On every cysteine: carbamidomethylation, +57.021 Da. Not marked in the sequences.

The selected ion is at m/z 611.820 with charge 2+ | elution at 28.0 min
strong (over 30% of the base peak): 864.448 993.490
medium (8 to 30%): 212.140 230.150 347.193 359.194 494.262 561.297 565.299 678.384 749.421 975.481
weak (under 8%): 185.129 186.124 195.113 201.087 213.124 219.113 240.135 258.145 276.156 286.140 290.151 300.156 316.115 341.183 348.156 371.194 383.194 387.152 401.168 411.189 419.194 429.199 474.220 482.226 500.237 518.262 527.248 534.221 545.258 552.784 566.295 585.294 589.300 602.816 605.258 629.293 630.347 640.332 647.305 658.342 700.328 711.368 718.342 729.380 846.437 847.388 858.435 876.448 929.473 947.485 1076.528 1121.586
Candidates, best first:
1. TKEDAIAFAEK (confidence 0.99)
Modified residues: none
Elemental formula: C54H87N13O19
Cleavages seen: 10 of 10
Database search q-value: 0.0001
Taxon: Chaetomium thermophilum
Stretches of unproven order: none
Labelled peaks: 185.129 is internal AI, 201.087 is internal AE, 212.140 is b_2-H2O, 213.124 is b_2-NH3, 219.113 is internal AF, 230.150 is b_2, 258.145 is y_2-H2O, 276.156 is y_2, 290.151 is internal AFA, 300.156 is internal DAI, 316.115 is internal EDA, 341.183 is b_3-H2O, 347.193 is y_3, 348.156 is internal FAE, 359.194 is b_3, 371.194 is internal DAIA, 419.194 is internal AFAE, 429.199 is internal EDAI, 474.220 is b_4, 494.262 is y_4, 527.248 is b_5-H2O, 545.258 is b_5, 552.784 is y_10-NH3(2+), 561.297 is y_10(2+), 565.299 is y_5, 602.816 is p-H2O(2+), 630.347 is a_6, 640.332 is b_6-H2O, 658.342 is b_6, 678.384 is y_6, 711.368 is b_7-H2O, 729.380 is b_7, 749.421 is y_7, 846.437 is y_8-H2O, 858.435 is b_8-H2O, 864.448 is y_8, 876.448 is b_8, 929.473 is b_9-H2O, 947.485 is b_9, 975.481 is y_9-H2O, 993.490 is y_9, 1076.528 is b_10, 1121.586 is y_10

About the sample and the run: This sample is of Thermochaetoides thermophila origin. Sample details: material: purified mitochondrial complex I. Enzyme: trypsin. The instrument was Orbitrap Fusion Lumos, and the fragmentation method was HCD.